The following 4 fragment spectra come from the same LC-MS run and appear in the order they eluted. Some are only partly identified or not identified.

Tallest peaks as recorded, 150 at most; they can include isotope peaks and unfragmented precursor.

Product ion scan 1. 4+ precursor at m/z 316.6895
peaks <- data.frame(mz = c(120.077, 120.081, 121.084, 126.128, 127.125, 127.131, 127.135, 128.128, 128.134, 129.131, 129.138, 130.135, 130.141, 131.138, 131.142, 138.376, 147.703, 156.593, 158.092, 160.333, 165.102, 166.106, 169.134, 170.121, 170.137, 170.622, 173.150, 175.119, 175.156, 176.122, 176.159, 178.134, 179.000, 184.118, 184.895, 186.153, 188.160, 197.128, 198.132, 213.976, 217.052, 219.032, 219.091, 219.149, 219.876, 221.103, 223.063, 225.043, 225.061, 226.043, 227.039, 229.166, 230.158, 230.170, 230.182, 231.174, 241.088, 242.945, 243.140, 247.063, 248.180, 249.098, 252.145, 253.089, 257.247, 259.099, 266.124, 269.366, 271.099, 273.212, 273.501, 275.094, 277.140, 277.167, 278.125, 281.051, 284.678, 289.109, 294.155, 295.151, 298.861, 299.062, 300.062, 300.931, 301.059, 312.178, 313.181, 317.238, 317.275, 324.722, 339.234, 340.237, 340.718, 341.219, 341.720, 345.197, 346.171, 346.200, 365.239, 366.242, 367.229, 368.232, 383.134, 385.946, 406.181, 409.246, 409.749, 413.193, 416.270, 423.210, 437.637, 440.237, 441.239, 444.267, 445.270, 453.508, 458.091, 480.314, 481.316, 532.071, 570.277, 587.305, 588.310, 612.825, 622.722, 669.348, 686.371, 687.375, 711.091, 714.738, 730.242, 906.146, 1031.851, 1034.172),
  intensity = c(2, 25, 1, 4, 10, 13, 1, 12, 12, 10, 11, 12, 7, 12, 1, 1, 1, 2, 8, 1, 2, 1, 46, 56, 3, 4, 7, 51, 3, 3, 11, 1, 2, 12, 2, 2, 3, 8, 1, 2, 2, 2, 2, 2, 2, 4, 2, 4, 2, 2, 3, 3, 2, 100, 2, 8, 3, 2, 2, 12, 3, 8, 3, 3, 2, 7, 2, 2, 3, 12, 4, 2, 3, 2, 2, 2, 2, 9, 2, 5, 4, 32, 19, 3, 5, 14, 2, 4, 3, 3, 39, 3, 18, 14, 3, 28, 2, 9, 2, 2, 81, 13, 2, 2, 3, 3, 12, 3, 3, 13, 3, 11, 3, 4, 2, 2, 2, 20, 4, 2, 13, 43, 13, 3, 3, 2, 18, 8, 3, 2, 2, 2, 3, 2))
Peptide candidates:
1. (tmt)-HLPVFQHR picked at isotope +1	0.99
Monoisotopic mass: 1261.7247 Da; Bonds covered: 7 of 7; Taxon: Homo sapiens
Ions assigned: cleaved tag (230.17), b1+ (367.23), y1+ (175.12), internal PV-CO (169.13), y4+ (587.31), a1+ (339.23), imm F (120.08), b2+ (480.31), y5+ (686.37), y2+ (312.18), y4-NH3+ (570.28), y4+ isotope (588.31), y3-NH3+ (423.21), b1+ isotope (368.23), tag reporter (127.13), tag reporter (128.13), tag reporter (130.14), tag reporter (131.14), tag reporter (128.13), b1++ (184.12), y3+ (440.24), tag reporter (129.14), tag reporter (129.13), tag reporter (127.13), y5+ isotope (687.38), y1-NH3+ (158.09), cleaved tag isotope (231.17), internal PV (197.13), tag reporter (130.14), y2-NH3+ (295.15), tag reporter (126.13), b2+ isotope (481.32), y3+ isotope (441.24), a1+ isotope (340.24), internal FQH (413.19), y1+ isotope (176.12), internal PV-CO isotope (170.14), y5-NH3+ (669.35), y4++ (294.16), internal QH (266.12), y2++ (156.59), y2+ isotope (313.18), internal PV isotope (198.13), tag reporter (127.14), imm F isotope (121.08), tag reporter (131.14)

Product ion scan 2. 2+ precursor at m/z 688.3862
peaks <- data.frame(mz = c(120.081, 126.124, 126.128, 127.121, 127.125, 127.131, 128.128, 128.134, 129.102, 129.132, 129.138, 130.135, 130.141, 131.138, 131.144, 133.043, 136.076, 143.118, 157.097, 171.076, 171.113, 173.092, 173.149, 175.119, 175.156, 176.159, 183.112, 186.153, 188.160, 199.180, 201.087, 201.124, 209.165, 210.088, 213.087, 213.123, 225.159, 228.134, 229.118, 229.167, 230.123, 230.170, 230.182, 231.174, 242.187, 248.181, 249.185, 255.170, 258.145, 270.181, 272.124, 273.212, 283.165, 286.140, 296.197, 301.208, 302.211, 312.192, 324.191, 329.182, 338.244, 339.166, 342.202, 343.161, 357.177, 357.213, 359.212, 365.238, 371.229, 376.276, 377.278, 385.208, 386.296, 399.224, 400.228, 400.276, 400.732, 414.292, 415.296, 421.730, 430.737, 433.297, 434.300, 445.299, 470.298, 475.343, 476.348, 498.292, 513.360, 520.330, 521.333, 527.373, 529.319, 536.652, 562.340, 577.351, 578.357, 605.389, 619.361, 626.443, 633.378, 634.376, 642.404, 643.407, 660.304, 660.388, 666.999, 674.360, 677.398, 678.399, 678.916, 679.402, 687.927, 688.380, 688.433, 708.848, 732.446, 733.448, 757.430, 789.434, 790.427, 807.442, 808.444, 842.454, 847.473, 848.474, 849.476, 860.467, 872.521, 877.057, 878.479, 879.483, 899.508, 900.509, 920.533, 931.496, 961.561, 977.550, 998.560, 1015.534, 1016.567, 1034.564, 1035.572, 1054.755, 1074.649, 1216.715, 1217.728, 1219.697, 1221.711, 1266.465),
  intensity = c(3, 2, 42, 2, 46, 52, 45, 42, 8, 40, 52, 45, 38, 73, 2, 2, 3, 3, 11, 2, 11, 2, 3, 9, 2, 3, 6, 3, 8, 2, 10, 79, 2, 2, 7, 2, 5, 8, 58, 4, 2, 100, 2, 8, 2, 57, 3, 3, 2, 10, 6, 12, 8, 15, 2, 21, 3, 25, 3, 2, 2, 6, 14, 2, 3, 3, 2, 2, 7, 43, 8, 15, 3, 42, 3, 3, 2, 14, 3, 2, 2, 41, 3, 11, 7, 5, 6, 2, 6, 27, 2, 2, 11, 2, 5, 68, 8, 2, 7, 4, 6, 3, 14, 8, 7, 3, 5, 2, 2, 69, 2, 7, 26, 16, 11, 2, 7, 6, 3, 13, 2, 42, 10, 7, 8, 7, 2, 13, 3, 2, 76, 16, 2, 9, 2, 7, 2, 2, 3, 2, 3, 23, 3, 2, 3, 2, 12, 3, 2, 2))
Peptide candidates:
1. DIIGVAETGSGK(tmt)	0.99
Monoisotopic mass: 1374.7557 Da; Error: +1.5 ppm; Bonds covered: 10 of 11; Taxon: Homo sapiens
Ions assigned: cleaved tag (230.17), a2+ (201.12), y7+ (878.48), tag reporter (131.14), y5+ (678.40), y4+ (577.35), b2+ (229.12), tag reporter (129.14), tag reporter (127.13), tag reporter (127.13), tag reporter (130.14), tag reporter (128.13), y1+ (376.28), tag reporter (126.13), tag reporter (128.13), b4+ (399.22), y6+ (807.44), y2+ (433.30), tag reporter (129.13), tag reporter (130.14), y3+ (520.33), y9+ (1034.56), y7+ isotope (879.48), b3+ (342.20), y6-H2O+ (789.43), y7-H2O+ (860.47), internal IG (171.11), internal GV (157.10), y6+ isotope (808.44), internal AE (201.09), internal IGV (270.18), y1+ isotope (377.28), cleaved tag isotope (231.17), internal GVA (228.13), y4+ isotope (578.36), internal GV-CO (129.10), y5+ isotope (679.40), a5+ (470.30), a4+ (371.23), y5-H2O+ (660.39), b3-H2O+ (324.19), internal GVAE (357.18), y9+ isotope (1035.57), b4+ isotope (400.23), y2+ isotope (434.30), y9-H2O+ (1016.57), internal IG-CO (143.12), y7-H2O++ (430.74), y8+ (977.55), y3+ isotope (521.33), tag reporter (126.12), tag reporter (127.12), tag reporter (131.14), b2+ isotope (230.12), b5+ (498.29), internal AE-CO (173.09)

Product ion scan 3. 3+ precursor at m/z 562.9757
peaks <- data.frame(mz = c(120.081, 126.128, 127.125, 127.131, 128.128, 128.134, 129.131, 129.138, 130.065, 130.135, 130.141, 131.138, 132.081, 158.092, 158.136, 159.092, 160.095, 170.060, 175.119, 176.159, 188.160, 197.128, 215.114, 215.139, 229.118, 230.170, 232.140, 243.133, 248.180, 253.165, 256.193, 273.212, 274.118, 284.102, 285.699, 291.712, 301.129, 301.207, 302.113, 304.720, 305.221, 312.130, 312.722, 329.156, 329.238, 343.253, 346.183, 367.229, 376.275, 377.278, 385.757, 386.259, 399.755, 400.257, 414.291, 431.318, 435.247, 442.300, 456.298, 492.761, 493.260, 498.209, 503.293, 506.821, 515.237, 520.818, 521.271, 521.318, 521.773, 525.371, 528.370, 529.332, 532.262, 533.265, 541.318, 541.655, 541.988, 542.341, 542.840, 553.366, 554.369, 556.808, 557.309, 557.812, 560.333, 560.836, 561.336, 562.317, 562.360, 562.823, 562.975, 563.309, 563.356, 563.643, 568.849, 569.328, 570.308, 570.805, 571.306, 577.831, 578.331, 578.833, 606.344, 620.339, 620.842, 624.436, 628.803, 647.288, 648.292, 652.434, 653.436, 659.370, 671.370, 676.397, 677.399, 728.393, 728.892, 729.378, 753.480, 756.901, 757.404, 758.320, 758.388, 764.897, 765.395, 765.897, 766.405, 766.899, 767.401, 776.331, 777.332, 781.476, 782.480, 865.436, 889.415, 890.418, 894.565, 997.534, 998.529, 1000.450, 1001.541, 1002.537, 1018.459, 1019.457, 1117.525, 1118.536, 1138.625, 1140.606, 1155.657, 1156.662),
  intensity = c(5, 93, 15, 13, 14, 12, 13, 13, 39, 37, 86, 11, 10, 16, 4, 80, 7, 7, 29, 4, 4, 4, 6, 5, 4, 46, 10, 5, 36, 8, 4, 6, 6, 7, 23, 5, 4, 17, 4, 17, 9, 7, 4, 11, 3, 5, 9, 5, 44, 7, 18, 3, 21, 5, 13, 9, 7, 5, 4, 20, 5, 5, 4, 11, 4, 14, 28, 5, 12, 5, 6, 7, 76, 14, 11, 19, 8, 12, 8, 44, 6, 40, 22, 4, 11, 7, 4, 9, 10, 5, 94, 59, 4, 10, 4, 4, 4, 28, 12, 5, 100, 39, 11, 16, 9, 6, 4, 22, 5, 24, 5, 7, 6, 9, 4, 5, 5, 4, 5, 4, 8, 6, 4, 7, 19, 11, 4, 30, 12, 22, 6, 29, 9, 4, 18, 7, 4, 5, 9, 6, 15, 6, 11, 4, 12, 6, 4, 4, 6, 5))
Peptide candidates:
1. (tmt)-ALRVELEDWNGR	0.99
Monoisotopic mass: 1685.9052 Da; Error: +0.0 ppm; Bonds covered: 11 of 11; Taxon: Homo sapiens
Ions assigned: b8++ (578.33), prec+++ (562.98), tag reporter (126.13), tag reporter (130.14), imm W (159.09), y4+ (532.26), prec+++ isotope (563.31), cleaved tag (230.17), b3-NH3+ (553.37), b8++ isotope (578.83), tag reporter (130.14), y1+ (175.12), b5-NH3+ (781.48), b4-NH3+ (652.43), b3++ (285.70), y5+ (647.29), y6+ (776.33), b5++ (399.76), y7+ (889.42), b1+ (301.21), y1-NH3+ (158.09), tag reporter (127.13), tag reporter (128.13), y4+ isotope (533.27), b7++ (520.82), b2+ (414.29), tag reporter (129.13), tag reporter (129.14), tag reporter (127.13), tag reporter (128.13), y9+ (1117.53), y8+ (1018.46), y3-NH3+ (329.16), tag reporter (131.14), prec+++ 2nd isotope (563.64), y2+ (232.14), y3+ (346.18), b5-NH3+ isotope (782.48), b11++ isotope (757.40), y7+ isotope (890.42), imm W isotope (160.10), b3-NH3+ isotope (554.37), b9++ (671.37), y8-H2O+ (1000.45), y6+ isotope (777.33), b8+ (1155.66), y2-NH3+ (215.11), y9+ isotope (1118.54), y6-H2O+ (758.32), a1+ (273.21), internal DW-CO (274.12), b5++ isotope (400.26), y5+ isotope (648.29), b4-NH3+ isotope (653.44), b10++ (728.39), internal EL (243.13), b7++ isotope (521.32), b8+ isotope (1156.66), b10++ isotope (728.89), internal EL-CO (215.14), internal WN (301.13), y10-NH3++ (628.80), b11++ (756.90), b8-H2O++ (569.33), y4-NH3+ (515.24), b8-NH3+ (1138.63), b6-NH3+ (894.57), internal VE (229.12), b6++ (456.30), internal DW (302.11), y8+ isotope (1019.46)

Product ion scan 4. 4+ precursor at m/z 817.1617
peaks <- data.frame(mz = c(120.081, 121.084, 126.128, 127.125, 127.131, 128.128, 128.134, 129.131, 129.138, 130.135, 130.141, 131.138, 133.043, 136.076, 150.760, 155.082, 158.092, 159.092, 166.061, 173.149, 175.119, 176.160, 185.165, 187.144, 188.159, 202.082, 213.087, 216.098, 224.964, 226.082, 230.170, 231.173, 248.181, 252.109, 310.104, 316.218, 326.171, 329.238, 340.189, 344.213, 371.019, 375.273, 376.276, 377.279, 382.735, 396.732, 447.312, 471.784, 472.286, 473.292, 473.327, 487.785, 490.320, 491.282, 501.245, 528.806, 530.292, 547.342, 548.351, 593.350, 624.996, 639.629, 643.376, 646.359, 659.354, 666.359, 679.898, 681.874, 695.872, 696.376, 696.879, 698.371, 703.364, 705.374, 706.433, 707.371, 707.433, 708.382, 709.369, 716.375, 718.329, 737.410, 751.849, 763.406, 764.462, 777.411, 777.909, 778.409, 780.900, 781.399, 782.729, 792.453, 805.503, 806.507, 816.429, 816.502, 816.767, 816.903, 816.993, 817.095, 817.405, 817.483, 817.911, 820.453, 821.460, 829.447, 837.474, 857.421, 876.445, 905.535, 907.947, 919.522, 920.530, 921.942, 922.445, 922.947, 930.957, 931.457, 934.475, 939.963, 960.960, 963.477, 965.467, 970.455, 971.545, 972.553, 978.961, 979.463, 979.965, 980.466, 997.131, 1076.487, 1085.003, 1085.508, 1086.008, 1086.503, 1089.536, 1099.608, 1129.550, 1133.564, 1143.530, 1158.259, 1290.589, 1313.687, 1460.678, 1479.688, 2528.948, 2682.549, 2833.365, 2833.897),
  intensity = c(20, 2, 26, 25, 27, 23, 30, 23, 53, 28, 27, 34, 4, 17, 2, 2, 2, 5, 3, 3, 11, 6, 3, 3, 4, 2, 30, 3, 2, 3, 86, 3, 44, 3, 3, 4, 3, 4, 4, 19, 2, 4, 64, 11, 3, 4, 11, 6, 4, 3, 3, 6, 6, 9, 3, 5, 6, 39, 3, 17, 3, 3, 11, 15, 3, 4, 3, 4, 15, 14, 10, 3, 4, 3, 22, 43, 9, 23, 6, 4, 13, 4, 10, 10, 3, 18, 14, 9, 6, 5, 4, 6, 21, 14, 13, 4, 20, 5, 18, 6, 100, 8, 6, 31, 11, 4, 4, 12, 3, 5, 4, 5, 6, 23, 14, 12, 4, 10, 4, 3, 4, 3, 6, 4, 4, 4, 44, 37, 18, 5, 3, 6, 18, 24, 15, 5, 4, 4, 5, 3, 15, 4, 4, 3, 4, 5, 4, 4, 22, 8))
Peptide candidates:
1. (tmt)-NWISQLQM(ox)HAYC(cam)ENPDIVLC(cam)GNK(tmt) picked at isotope +1	0.70
2. (tmt)-NWISQLQMHAYC(cam)ENP(ox)DIVLC(cam)GNK(tmt) picked at isotope +1	0.10
3. something unlisted	0.20
The fragments leave the site open.
Taxon: Homo sapiens
Ions assigned (first sequence): cleaved tag (230.17), y1+ (376.28), tag reporter (129.14), y4+ (707.37), y3+ (547.34), tag reporter (131.14), y5+ (820.45), tag reporter (128.13), tag reporter (130.14), tag reporter (127.13), tag reporter (130.14), tag reporter (126.13), tag reporter (127.13), tag reporter (129.13), tag reporter (128.13), b1+ (344.21), imm Y (136.08), y5+ isotope (821.46), b3+ (643.38), y1+ isotope (377.28), b2+ (530.29), y2+ (490.32), y6+ isotope (920.53), prec++++ (816.90), y6+ (919.52), imm W (159.09), imm C(cam) (133.04), b7+ (1099.61), b6+ isotope (972.55), b6+ (971.55), a1+ (316.22), internal PDI (326.17), cleaved tag isotope (231.17)

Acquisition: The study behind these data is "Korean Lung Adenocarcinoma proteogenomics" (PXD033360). The origin of the sample is Homo sapiens. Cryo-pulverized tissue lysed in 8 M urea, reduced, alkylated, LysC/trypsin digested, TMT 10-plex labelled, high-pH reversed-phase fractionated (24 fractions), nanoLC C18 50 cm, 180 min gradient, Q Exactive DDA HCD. Conditions of this sample: material: lung tissue; clinical group: never-smoker lung adenocarcinoma without EGFR or ALK alteration; extract: tryptic peptides, high-pH reversed-phase fraction, global proteome; fraction: 17. Digestion of the proteins employed trypsin. Note that the data were acquired on Q Exactive with HCD fragmentation.